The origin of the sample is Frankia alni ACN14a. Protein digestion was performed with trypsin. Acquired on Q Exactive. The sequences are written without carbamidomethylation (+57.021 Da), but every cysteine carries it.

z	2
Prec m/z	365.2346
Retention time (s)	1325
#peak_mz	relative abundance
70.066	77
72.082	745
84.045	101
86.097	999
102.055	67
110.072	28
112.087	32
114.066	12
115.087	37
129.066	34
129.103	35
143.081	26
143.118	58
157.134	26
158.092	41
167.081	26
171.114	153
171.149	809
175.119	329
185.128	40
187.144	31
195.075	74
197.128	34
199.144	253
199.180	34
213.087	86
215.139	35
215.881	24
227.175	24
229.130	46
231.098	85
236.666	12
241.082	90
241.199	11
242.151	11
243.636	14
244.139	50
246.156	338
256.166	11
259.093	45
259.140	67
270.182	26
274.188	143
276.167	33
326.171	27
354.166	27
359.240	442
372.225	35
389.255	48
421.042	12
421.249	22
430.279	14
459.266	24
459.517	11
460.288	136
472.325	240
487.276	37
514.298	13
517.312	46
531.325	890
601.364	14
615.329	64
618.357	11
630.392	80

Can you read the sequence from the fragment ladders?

Precursor (2+) at m/z 365.2346: neutral mass 728.455 Da.

y ladder (C-terminus first), start = water + proton (19.018):
y1 175.119: +156.101 = R
y2 276.167: +101.048 = T
y3 389.255: +113.088 = L/I
y4 460.288: +71.033 = A
y5 531.325: +71.037 = A
y6 630.392: +99.067 = V
Last y -> MH+ (whole peptide): 99.07 = V

The b series goes from the N-terminus, and its starting value is a proton (1.007):
b2 199.144: +198.137 = perhaps V + V
b3 270.182: +71.038 = A

VVAALTR matches; calculated mass 728.454 Da. Note that the steps do not separate L from I.

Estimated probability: 0.99
Fragment assignments: 72.082: immonium V; 86.097: immonium L/I; 112.087: immonium R-NH3; 115.087: int. AA-CO; 143.081: int. AA; 143.118: int. VA-CO; 157.134: int. AL-CO; 158.092: y1-NH3; 171.114: int. VA; 171.149: a2; 175.119: y1; 185.128: int. AL; 187.144: int. LT-CO; 197.128: int. LT-H2O; 199.144: b2; 215.139: int. LT; 242.151: int. VAA; 256.166: int. AAL; 259.140: y2-NH3; 270.182: b3; 276.167: y2; 372.225: y3-NH3; 389.255: y3; 460.288: y4; 514.298: y5-NH3; 531.325: y5; 630.392: y6